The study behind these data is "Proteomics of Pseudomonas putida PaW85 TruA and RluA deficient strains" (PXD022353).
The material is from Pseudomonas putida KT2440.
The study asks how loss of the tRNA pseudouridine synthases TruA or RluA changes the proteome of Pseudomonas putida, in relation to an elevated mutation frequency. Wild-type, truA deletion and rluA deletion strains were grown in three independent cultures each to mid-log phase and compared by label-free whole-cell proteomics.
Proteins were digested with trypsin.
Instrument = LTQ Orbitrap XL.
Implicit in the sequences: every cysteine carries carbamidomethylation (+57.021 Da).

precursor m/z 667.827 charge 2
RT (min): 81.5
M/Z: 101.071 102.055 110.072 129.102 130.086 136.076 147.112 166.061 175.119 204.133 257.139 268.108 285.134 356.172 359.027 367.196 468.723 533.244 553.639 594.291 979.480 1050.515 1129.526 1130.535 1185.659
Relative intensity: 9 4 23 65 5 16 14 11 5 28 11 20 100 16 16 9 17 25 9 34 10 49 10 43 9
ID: FHANDGVNLYGK [0.99]
Formula: C60H87N17O18; Calculated monoisotopic mass: 1333.6415 Da; Bond coverage: 6 of 11; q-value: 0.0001; Source protein: Cytochrome c family protein (PP_3822, Q88GA3); Taxon: Pseudomonas putida; Measured neutral mass: 1333.639 Da; Residues whose order the peaks leave open: N4-L9
Peak labels: 110.072 is immonium H | 129.102 is y1-H2O | 130.086 is y1-NH3 | 136.076 is immonium Y | 147.112 is y1 | 204.133 is y2 | 257.139 is a2 | 285.134 is b2 | 356.172 is b3 | 367.196 is y3 | 594.291 is y11(2+) | 979.480 is y9 | 1050.515 is y10